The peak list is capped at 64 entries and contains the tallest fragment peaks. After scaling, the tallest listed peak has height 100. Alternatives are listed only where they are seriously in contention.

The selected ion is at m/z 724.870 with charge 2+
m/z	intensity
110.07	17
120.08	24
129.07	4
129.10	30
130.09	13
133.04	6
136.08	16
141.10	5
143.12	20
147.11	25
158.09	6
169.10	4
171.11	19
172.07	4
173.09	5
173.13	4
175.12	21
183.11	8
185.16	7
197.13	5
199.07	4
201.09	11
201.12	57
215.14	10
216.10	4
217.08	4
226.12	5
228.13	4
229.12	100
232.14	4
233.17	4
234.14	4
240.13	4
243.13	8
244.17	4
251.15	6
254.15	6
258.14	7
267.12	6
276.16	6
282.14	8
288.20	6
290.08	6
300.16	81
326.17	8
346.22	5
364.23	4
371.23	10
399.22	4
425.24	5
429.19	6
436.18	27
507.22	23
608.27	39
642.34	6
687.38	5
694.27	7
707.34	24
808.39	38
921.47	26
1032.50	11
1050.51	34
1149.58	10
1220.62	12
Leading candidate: VEAVELTVTAC(cam)EK, 99%
Calculated monoisotopic mass: 1447.7228 Da | Explained intensity: 75% | Source protein: Dynein light chain (LOC118267058, A0A2H1WWU3) | Precursor neutral mass: 1447.725 Da
Interpreted peaks:
- y1-H2O+, 129.10
- y1-NH3+, 130.09
- imm. C(cam), 133.04
- internal AV-CO, 143.12
- y1+, 147.11
- internal AV, 171.11
- internal TA, 173.09
- internal LT-H2O, 197.13
- internal EA, 201.09
- a2+, 201.12
- internal LT, 215.14
- b2+, 229.12
- internal EL, 243.13
- y2-H2O+, 258.14
- y2+, 276.16
- b3-H2O+, 282.14
- internal C(cam)E, 290.08
- b3+, 300.16
- a4+, 371.23
- b4+, 399.22
- internal EAVE, 429.19
- y3+, 436.18
- y4+, 507.22
- y5+, 608.27
- y6+, 707.34
- y7+, 808.39
- y8+, 921.47
- y9-H2O+, 1032.50
- y9+, 1050.51
- y10+, 1149.58
- y11+, 1220.62

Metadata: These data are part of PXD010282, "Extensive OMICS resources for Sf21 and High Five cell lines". Species listed for the study: Spodoptera frugiperda and Trichoplusia ni. Conditions of this sample: strain: Sf21; material: cells; extract: tryptic peptides, high pH reversed-phase prefractionated; method: MaxQuant Andromeda peak list, HCD FTMS. The sample was digested using trypsin. The peak lists were processed by MaxQuant, which moves fragments of known charge to their 1+ m/z.